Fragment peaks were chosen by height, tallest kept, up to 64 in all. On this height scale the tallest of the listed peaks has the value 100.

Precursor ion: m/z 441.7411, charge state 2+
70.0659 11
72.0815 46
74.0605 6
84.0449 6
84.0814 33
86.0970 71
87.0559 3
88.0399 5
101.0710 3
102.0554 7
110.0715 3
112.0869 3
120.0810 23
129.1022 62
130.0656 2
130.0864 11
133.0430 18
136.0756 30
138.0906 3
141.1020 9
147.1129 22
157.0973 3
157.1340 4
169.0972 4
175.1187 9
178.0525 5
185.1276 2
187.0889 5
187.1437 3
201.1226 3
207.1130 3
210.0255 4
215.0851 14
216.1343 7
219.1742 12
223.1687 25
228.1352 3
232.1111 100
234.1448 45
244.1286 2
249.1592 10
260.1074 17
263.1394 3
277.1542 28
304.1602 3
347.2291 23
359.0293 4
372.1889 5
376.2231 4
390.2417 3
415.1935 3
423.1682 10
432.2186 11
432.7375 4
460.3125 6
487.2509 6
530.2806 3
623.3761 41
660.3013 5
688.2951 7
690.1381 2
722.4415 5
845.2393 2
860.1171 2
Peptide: C(+57.02)VYLISK, 99%
Mods: carbamidomethylation on C1
Intensity explained: 72%
Bond coverage: 6 of 6
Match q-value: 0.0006
Neutral mass: 881.468 Da
Explained peaks:
72.0815  V immonium
84.0814  K-NH3 immonium
86.0970  L/I immonium
129.1022  y1-H2O+
130.0864  y1-NH3+
133.0430  a1+
136.0756  Y immonium
147.1129  y1+
201.1226  internal-IS
216.1343  y2-H2O+
232.1111  a2+
234.1448  y2+
249.1592  internal-YL-CO
260.1074  b2+
263.1394  internal-VY
277.1542  internal-YL
347.2291  y3+
376.2231  internal-VYL
390.2417  internal-YLI
423.1682  b3+
432.7375  precursor-H2O++
460.3125  y4+
623.3761  y5+
722.4415  y6+

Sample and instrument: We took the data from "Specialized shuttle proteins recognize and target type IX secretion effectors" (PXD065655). organism=Flavobacterium johnsoniae. Recorded for this sample: strain: CJ1827 (streptomycin-resistant derivative of ATCC 17061); material: cell lysate; medium: Casitone Yeast Extract (CYE); extract: anti-GFP co-immunoprecipitation after DSSO cross-linking. Digestion of the proteins employed trypsin. Recorded on Q Exactive Plus. Fragments with a clear isotope pattern were recalculated as singly charged ions.